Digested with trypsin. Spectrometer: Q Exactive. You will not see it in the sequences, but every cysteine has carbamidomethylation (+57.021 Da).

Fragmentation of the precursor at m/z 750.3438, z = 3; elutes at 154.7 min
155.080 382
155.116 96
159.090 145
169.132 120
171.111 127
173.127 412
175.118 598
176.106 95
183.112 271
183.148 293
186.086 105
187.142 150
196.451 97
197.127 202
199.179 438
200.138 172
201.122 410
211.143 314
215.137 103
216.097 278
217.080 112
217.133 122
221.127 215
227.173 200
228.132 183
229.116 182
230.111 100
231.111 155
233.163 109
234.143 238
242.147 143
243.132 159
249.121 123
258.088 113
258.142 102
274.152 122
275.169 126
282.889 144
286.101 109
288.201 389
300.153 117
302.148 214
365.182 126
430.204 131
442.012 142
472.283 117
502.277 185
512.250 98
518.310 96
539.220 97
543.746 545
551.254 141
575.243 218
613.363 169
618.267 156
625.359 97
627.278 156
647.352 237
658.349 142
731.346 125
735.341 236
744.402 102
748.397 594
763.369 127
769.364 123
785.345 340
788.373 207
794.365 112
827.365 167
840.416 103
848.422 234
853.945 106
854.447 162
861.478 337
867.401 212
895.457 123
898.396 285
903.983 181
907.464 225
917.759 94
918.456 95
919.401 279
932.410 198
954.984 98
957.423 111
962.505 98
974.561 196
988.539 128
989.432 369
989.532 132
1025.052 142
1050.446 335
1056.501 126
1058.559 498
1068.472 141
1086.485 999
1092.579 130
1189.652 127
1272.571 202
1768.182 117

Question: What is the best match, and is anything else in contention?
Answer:
#1 MGPFGQIMGMIPGFGTDFMSK (secure, 99%)

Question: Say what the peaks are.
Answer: 234.143 [y_2], 365.182 [y_3], 512.250 [y_4], 627.278 [y_5], 785.345 [y_7], 932.410 [y_8], 989.432 [y_9], 1086.485 [y_10], 543.746 [y_10 2+], 618.267 [b_6], 731.346 [b_7], 919.401 [b_9], 1050.446 [b_10], 1068.472 [y_10-H2O], 302.148 [GPF internal], 430.204 [PFGQ internal], 575.243 [PGFGTD internal]

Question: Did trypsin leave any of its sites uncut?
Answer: The peptide contains none.